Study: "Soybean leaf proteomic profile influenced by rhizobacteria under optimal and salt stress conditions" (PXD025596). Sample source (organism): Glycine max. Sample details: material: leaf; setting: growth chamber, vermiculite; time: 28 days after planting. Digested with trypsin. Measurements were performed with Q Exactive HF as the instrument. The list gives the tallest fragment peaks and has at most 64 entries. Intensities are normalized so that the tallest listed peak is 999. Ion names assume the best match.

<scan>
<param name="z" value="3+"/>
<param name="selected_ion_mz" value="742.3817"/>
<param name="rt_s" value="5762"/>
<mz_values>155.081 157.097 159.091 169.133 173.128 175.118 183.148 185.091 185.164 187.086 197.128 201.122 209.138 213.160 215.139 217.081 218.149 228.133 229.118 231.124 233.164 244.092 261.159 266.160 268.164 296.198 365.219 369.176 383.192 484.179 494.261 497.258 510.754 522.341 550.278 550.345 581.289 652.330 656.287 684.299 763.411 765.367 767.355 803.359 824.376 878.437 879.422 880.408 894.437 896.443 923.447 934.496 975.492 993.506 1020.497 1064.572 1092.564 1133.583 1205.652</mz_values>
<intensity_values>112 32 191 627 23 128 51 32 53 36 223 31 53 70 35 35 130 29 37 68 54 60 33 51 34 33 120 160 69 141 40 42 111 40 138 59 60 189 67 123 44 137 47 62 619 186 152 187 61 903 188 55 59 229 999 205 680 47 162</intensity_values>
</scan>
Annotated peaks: y(2)+ = 218.149, y(3)+ = 365.219, y(4)+ = 494.261, y(5)+ = 581.289, y(6)+ = 652.330, y(7)+ = 767.355, y(8)+ = 824.376, y(9)+ = 923.447, y(10)+ = 1020.497, y(10)++ = 510.754, y(11)+ = 1133.583, b(2)+ = 213.160, b(9)+ = 896.443, b(10)+ = 993.506, b(10)++ = 497.258, b(11)+ = 1092.564, b(12)+ = 1205.652, y(2)-NH3+ = 201.122, b(3)-H2O+ = 296.198, b(8)-H2O+ = 763.411, b(9)-H2O+ = 878.437, b(10)-H2O+ = 975.492, a(2)+ = 185.164, a(11)+ = 1064.572, VG internal = 157.097, PV-CO internal = 169.133, PV internal = 197.128, LT internal = 215.139, SE internal = 217.081, GDA internal = 244.092, PVGD internal = 369.176
Putative IDs:
* VLTVHGSSDPVIPVGDASEFAK 0.90
PTMs: none | Chemical formula: C99H157N25O33 | Calculated monoisotopic mass: 2224.1376 Da | Precursor error: -6.4 ppm | Explained intensity: 74% | Bond coverage: 13 of 21 | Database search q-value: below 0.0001 | Observed mass: 2224.123 Da | Order not fixed by the main ion series: V1-L2, T3-D9, A21-K22